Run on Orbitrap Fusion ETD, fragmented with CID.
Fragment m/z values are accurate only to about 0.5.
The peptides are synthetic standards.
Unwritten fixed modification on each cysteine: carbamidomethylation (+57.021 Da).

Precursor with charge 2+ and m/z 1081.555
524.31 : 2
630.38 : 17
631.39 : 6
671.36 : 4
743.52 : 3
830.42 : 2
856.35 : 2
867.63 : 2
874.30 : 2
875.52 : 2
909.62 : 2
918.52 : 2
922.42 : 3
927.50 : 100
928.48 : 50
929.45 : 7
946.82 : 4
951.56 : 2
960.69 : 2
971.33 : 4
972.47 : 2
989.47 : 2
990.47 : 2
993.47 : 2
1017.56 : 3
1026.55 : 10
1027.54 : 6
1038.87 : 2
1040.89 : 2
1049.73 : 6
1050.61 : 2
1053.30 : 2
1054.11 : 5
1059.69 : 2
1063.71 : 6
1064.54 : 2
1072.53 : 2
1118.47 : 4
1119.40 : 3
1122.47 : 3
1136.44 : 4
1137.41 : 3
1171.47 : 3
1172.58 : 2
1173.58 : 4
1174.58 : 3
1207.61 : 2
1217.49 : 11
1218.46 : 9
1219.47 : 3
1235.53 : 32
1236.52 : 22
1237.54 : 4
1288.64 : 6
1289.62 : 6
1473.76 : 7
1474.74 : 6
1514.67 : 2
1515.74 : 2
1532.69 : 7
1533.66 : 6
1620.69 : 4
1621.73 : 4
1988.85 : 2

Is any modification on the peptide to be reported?
Yes, it has oxidation on M6.

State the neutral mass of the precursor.
That works out to 2161.095 Da: (m/z − 1.00728) × 2.

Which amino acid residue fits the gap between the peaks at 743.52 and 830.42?
The difference is 86.90, which corresponds to serine (S), residue mass 87.03.

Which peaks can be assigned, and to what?
630.38,y5
743.52,y6 +I
830.42,y7 +S
927.50,y8 +P
1026.55,y9 +V
1173.58,y10 +F
1288.64,y11 +D
1473.76,y13 +GQ
1620.69,y14 +M(ox)
867.63,y15 2+ +I
960.69,y17 2+ +AD
874.30,b8
989.47,b9 +D
1136.44,b10 +F
1235.53,b11 +V
1532.69,b14 +PSI
524.31,b5-H2O
671.36,b6-H2O
856.35,b8-H2O
971.33,b9-H2O
1118.47,b10-H2O
1217.49,b11-H2O
1514.67,b14-H2O
631.39,y5 13C
928.48,y8 13C
990.47,b9 13C
1027.54,y9 13C
1137.41,b10 13C
1174.58,y10 13C
1236.52,b11 13C
1289.62,y11 13C
1474.74,y13 13C
1533.66,b14 13C
1621.73,y14 13C

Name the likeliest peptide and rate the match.
1. ELADIM(ox)GQDFVPSIGWLVR, near certain, 99%

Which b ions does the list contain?
b8, b9, b10, b11 and b14.